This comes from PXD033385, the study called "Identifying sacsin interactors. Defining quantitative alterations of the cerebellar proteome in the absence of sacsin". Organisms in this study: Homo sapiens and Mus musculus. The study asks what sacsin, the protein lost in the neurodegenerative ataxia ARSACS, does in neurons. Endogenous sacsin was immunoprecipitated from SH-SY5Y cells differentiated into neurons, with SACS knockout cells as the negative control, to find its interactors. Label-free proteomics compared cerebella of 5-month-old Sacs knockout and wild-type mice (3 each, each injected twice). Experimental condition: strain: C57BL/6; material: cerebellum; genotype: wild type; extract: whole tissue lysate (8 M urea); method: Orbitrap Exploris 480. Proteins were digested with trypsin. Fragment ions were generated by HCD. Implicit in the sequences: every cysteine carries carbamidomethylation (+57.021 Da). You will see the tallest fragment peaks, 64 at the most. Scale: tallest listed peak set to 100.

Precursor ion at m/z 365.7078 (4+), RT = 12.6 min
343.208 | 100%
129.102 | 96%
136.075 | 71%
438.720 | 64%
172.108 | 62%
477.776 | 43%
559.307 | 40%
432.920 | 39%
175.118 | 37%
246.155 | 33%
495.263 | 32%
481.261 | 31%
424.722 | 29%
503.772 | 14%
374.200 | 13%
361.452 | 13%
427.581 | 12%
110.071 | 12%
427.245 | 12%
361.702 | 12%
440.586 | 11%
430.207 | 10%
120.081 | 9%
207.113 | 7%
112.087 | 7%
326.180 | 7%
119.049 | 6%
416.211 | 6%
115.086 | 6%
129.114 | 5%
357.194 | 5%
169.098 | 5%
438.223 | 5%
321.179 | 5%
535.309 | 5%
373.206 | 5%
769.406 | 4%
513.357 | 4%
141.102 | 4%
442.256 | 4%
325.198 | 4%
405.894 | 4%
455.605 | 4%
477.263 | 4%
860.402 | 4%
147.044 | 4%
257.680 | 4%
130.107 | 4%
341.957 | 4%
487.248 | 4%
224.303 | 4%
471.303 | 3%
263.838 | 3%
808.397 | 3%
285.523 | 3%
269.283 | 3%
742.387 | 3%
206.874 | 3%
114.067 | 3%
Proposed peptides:
1. YARAERELKPAR | 99%
Modified residues: none
Formula: C63H106N22O18
Precursor mass error: -2.4 ppm
Precursor neutral mass: 1458.802 Da
Fragment annotation:
mz,ion
343.208,y3
136.075,imm. Y
438.720,b7^2
172.108,y3^2
559.307,b9^2
432.920,y11^3
175.118,y1
246.155,y2
495.263,b8^2
374.200,b6^2
361.452,precursor-NH3^4
361.702,precursor-NH3^4 M+1
430.207,b7-NH3^2
207.113,a2
112.087,imm. R-NH3
326.180,y3-NH3
129.114,imm. R
169.098,PA internal
535.309,y9^2
373.206,b9^3
141.102,PA-CO internal
325.198,y3-H2O
471.303,y4